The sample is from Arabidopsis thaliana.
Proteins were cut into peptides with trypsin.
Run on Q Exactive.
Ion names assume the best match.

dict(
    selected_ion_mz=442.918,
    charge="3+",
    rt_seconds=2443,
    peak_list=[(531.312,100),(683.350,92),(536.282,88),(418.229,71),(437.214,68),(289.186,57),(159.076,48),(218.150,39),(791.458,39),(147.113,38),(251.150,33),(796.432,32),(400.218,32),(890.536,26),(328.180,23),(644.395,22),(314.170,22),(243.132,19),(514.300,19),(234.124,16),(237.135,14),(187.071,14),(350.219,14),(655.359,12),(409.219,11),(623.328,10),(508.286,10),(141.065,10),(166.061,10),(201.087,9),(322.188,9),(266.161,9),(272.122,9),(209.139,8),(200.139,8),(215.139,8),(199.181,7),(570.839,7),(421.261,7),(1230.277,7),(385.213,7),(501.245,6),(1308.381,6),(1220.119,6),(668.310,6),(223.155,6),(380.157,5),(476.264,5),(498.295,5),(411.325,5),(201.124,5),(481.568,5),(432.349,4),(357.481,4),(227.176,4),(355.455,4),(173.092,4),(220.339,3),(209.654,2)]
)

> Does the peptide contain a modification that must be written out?
No, nothing to report.

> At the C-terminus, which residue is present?
Residue: lysine (K).

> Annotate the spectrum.
y1 (147.113), a2 (159.076), EA-CO internal (173.092), b2 (187.071), IL-CO internal (199.181), y2-H2O (200.139), EA internal (201.087), y2-NH3 (201.124), HV-CO internal (209.139), LE-CO internal (215.139), y2 (218.150), LH-CO internal (223.155), IL internal (227.176), HV internal (237.135), LE internal (243.132), LH internal (251.150), y5++ (266.161), EAA internal (272.122), y3 (289.186), LEA internal (314.170), ALH internal (322.188), LHV internal (350.219), y4-H2O (400.218), a4 (409.219), y4 (418.229), b4 (437.214), a5 (508.286), y9++ (514.300), y5 (531.312), b5 (536.282), y10++ (570.839), y6 (644.395), a6 (655.359), b6 (683.350), y7 (791.458), b7 (796.432), y8 (890.536)

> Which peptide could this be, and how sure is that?
DALHVFILEAAK
Certainty: firm, 99%

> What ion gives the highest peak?
The peak at m/z 531.312 is assigned to y5, which represents the last 5 residues (LEAAK), charge 1+.

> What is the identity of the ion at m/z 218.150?
At m/z 218.150: y2, corresponding to the last 2 residues (AK), charge 1+.